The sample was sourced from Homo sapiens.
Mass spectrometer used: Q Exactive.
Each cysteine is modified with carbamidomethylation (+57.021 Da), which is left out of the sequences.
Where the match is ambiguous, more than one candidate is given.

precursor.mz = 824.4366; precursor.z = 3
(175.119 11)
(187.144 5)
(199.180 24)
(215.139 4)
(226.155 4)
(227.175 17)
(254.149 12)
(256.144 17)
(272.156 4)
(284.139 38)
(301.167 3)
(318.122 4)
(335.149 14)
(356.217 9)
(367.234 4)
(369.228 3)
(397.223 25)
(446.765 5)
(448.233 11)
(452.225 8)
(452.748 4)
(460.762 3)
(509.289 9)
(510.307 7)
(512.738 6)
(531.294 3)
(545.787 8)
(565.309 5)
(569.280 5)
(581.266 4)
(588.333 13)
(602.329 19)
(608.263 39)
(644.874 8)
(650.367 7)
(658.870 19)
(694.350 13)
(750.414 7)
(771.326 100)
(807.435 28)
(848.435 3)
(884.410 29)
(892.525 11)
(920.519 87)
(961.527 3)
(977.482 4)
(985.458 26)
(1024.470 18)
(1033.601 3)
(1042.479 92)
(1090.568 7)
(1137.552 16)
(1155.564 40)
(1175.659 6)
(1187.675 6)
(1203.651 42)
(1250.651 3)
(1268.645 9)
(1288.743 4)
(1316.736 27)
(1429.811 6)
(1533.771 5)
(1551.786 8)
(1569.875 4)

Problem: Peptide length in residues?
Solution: 21 residues long.

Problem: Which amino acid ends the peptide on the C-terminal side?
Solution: R = arginine.

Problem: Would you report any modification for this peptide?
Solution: No modifications to list.

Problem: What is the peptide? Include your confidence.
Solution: LLEISGHGIPWLLGTLYCLCR
Chance of being right: 99%
Close rivals: none found

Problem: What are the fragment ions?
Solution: 771.33 y5, 1042.48 y8, 920.52 b9, 1203.65 b11, 1155.56 y9, 608.26 y4, 284.14 PW internal, 884.41 y6, 807.44 b8, 1316.74 b12, 985.46 y7, 397.22 IPW internal, 199.18 a2, 602.33 b11++, 658.87 b12++, 1024.47 y8-H2O, 227.18 b2, 256.14 PW-CO internal, 1137.55 y9-H2O, 335.15 y2, 254.15 LGT-H2O internal, 892.53 a9, 175.12 y1, 448.23 y3, 1268.65 y10, 356.22 b3, 509.29 b10++, 1551.79 y12, 750.41 b7, 510.31 IPWL internal, 1175.66 a11, 512.74 y8-H2O++, 1429.81 b13, 569.28 y9-H2O++, 187.14 TL-CO internal, 1533.77 y12-H2O, 1288.74 a12, 318.12 y2-NH3, 272.16 LGT internal, 1569.88 b15-H2O, 215.14 TL internal, 460.76 b9++

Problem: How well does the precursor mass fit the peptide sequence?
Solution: The m/z should be 824.4361 in theory, so the error is +0.6 ppm.

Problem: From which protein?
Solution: Polyisoprenoid diphosphate/phosphate phosphohydrolase PLPP6 (PLPP6, Q8IY26), residues 136 to 156.

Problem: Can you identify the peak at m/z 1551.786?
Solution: That's y12 at m/z 1551.786, in other words the last 12 residues (PWLLGTLYCLCR), charge 1+.